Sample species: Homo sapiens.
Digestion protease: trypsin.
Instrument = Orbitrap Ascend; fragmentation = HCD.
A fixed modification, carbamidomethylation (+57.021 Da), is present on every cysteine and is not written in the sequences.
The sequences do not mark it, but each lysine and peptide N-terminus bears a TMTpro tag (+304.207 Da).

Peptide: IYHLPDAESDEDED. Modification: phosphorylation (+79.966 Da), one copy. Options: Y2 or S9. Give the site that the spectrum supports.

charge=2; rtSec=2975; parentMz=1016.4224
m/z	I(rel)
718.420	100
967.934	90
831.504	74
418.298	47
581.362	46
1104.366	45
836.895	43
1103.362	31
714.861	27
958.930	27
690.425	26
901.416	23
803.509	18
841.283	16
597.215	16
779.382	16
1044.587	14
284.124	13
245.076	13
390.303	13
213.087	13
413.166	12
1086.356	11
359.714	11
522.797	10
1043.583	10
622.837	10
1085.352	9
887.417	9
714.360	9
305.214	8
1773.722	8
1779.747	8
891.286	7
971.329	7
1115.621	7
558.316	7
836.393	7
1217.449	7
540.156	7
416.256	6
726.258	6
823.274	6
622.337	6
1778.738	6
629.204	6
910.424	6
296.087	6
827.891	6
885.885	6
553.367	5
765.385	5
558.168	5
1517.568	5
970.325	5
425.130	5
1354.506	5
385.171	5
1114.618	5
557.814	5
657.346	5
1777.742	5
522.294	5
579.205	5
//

The peptide is IYHLPDAES[+79.9663]DEDED, with the modification on S9. Ion evidence (b2 at 581.362, b3 at 718.420 and b4 at 831.504) fits S9, not Y2.

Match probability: 99%
Fragment matches:
718.420 b3
831.504 b4
418.298 b1
581.362 b2
1103.362 y10-98
690.425 a3
803.509 a4
284.124 PDA internal
245.076 y2-18
390.303 a1
213.087 PD internal
413.166 PDAE internal
1043.583 b6
714.360 b10-98^2
305.214 cleaved tag
891.286 y8-98
836.393 b12-98^2
622.337 b8^2
553.367 a2
1114.618 b7
557.814 b7^2